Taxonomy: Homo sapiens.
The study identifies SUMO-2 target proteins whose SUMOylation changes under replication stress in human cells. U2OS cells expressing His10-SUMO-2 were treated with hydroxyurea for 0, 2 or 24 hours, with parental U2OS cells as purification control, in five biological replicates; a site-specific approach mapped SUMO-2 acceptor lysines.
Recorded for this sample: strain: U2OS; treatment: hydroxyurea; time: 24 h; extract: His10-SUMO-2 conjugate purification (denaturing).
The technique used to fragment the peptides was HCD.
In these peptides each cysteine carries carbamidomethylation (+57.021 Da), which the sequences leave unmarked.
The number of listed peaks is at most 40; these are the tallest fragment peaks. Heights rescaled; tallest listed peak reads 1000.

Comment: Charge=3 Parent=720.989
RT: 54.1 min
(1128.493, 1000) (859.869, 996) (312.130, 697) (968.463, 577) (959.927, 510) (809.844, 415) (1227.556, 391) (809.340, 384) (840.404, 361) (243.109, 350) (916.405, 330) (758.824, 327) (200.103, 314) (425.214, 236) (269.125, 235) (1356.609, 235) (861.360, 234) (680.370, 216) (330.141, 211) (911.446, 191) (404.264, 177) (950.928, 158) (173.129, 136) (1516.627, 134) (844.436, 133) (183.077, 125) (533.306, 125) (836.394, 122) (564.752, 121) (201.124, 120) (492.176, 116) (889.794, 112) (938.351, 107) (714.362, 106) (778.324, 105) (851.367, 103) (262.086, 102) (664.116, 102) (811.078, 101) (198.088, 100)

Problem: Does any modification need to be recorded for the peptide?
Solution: Yes, it is modified: carbamylation on the N-terminus.

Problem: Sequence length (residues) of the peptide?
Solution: A total of 18 residues.

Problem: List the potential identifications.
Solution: [Carbamyl]-AQSLTTCEVCGACFETRK
ID confidence: confident

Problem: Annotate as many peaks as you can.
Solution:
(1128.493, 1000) [y9] (859.869, 996) [y14++] (312.130, 697) [b3-H2O] (968.463, 577) [y8] (959.927, 510) [y16++] (809.844, 415) [y13++ iso1] (1227.556, 391) [y10] (809.340, 384) [y13++] (840.404, 361) [y6] (243.109, 350) [b2] (916.405, 330) [y15++] (758.824, 327) [y12++] (200.103, 314) [?] (425.214, 236) [b4-H2O] (269.125, 235) [?] (1356.609, 235) [y11] (861.360, 234) [?] (680.370, 216) [y5] (330.141, 211) [b3] (911.446, 191) [y7] (404.264, 177) [y3] (950.928, 158) [y16-H2O++] (173.129, 136) [int. SL-CO] (1516.627, 134) [y12] (844.436, 133) [?] (183.077, 125) [?] (533.306, 125) [y4] (836.394, 122) [?] (564.752, 121) [y9++] (201.124, 120) [int. SL] (492.176, 116) [int. TTCE] (889.794, 112) [?] (938.351, 107) [?] (714.362, 106) [?] (778.324, 105) [?] (851.367, 103) [y14-NH3++] (262.086, 102) [int. TC] (664.116, 102) [?] (811.078, 101) [?] (198.088, 100) [?]

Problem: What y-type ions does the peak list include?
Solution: y3, y4, y5, y6, y7, y8, y9, y10, y11, y12, y13, y14, y15 and y16.